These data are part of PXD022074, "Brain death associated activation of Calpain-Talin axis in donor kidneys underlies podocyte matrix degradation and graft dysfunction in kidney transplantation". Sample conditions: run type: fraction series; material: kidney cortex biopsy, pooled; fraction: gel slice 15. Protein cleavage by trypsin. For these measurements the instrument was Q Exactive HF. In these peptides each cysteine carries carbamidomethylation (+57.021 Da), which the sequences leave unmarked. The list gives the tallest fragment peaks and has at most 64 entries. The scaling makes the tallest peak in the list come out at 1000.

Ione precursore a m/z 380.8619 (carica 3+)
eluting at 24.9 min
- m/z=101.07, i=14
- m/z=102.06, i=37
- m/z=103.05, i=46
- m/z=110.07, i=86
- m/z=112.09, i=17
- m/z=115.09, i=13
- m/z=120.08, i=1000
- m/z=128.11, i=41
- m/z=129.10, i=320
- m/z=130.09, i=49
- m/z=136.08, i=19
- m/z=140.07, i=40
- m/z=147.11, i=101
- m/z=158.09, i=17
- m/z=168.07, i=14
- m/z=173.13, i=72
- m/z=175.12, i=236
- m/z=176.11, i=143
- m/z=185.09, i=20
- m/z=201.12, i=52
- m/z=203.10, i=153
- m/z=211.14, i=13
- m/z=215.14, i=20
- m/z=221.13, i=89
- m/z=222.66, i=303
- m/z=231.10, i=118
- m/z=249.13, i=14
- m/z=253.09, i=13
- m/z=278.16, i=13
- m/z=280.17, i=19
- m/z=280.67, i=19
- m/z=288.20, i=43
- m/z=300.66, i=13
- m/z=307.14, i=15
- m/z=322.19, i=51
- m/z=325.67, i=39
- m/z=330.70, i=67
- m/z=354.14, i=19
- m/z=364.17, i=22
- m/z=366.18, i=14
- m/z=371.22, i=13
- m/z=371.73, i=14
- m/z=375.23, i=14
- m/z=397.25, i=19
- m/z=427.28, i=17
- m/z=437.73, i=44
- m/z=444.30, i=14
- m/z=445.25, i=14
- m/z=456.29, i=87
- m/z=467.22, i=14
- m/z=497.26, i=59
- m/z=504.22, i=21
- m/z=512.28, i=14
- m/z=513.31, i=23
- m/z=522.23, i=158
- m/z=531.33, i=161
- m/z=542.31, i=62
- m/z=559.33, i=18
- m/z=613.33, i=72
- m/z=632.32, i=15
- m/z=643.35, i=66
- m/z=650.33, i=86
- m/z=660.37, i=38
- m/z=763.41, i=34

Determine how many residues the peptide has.
The peptide is 10 residues long.

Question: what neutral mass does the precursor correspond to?
1139.564 Da = 3 × (m/z − 1.00728).

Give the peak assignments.
imm F = 120.08; y1-18 = 129.10; y5 = 522.23; y1 = 147.11; a2 = 221.13; y6 = 650.33; y9^2+ = 497.26; y1-17 = 130.09; y8-18^2+ = 437.73; y6^2+ = 325.67; imm E = 102.06; y7 = 763.41; y3 = 364.17; y5-18 = 504.22; y2 = 307.14; y6-18 = 632.32; b2 = 249.13

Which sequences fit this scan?
1) FTELKGTGCK - 99%